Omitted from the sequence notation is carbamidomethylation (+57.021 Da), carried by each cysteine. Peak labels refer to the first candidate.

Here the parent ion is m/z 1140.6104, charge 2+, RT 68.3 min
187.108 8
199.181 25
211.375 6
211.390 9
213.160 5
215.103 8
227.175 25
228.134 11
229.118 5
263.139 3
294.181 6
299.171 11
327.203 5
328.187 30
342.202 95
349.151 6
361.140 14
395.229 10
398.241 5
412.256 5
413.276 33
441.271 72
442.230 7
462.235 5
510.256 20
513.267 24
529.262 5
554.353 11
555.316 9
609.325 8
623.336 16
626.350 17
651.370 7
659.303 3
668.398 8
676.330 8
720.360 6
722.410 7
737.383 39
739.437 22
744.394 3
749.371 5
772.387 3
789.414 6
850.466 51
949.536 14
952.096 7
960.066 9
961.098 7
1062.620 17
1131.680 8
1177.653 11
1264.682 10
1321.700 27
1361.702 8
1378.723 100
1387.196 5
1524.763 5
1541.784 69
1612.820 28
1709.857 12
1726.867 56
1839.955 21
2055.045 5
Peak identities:
1378.723: y13
342.202: b3
441.271: b4
1541.784: y14
1726.867: y16
850.466: y7
737.383: y6
413.276: a4
328.187: int(IDV)
1612.820: y15
1321.700: y12
199.181: a2
227.175: b2
739.437: b7
1839.955: y17
510.256: y4
1062.620: y9
623.336: y5
949.536: y8
299.171: int(INA)
1177.653: y10
554.353: b5
228.134: int(IN)
395.229: y3
1264.682: y11
1361.702: y13-NH3
187.108: int(DV-CO)
668.398: b6
215.103: int(DV)
651.370: b6-NH3
442.230: int(DVIN)
722.410: b7-NH3
294.181: y2
720.360: y6-NH3
349.151: int(NAY)
398.241: int(VINA)
229.118: int(ID)
462.235: int(INAY)
213.160: int(VI)
1524.763: y14-NH3
327.203: int(VIN)
Candidate peptides:
* IIDVINAYGGSDLVLNLDTFK (almost certain, 99%)
Modified residues: none
Elemental formula: C104H166N24O33
Precursor mass error: +0.6 ppm
Backbone bonds with an ion: 18 of 20
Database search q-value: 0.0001
Source protein: Slr1944 protein (slr1944, P74506)
Location: 138-158

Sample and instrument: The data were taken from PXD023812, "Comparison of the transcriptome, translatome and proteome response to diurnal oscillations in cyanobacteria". The sample comes from Synechocystis sp. PCC 6803 substr. GT-I. Sample details: strain: PCC 6803 substrain GT-I; material: cells; medium: BG-11; setting: turbidostat photobioreactor, artificial day-night light regime, 7% CO2. Proteins were digested with trypsin. Run on Q Exactive HF, fragmented with HCD.